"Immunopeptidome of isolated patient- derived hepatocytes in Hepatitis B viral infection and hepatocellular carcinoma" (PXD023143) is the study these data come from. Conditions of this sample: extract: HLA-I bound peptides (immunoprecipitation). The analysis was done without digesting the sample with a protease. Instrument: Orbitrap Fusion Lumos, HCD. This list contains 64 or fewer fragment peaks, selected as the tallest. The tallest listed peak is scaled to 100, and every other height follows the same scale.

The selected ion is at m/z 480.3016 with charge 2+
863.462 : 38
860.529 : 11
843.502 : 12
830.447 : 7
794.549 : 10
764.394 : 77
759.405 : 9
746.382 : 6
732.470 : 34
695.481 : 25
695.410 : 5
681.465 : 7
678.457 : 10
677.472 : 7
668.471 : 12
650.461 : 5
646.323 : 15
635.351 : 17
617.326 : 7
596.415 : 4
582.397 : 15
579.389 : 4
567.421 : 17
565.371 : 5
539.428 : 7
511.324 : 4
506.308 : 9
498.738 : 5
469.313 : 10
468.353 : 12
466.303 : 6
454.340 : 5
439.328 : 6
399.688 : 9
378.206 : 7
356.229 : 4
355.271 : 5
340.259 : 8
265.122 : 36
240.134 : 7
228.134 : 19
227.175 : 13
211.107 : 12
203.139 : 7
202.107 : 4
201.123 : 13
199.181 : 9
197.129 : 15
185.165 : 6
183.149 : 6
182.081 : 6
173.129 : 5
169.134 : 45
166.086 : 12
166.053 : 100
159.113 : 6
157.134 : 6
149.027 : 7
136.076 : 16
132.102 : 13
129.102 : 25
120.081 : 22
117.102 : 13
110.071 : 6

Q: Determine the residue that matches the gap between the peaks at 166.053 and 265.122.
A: The spacing comes out at 99.069. That corresponds to valine (V), residue mass 99.068.

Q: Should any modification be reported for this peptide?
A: Yes, it has oxidation on M8.

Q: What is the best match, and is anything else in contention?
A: VQKLLLVM[+15.9949] (confidence 0.99)

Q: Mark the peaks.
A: 166.053 y1, 201.123 y2-CH4SO, 211.107 b2-NH3, 228.134 b2, 265.122 y2, 340.259 internal-LLL, 355.271 internal-KLL, 356.229 b3, 378.206 y3, 439.328 internal-LLLV, 468.353 internal-KLLL, 469.313 b4, 565.371 b5-NH3, 582.397 b5, 668.471 y6-CH4SO, 677.472 b6-H2O, 678.457 b6-NH3, 695.481 b6, 732.470 y6, 794.549 b7, 843.502 y7-NH3, 860.529 y7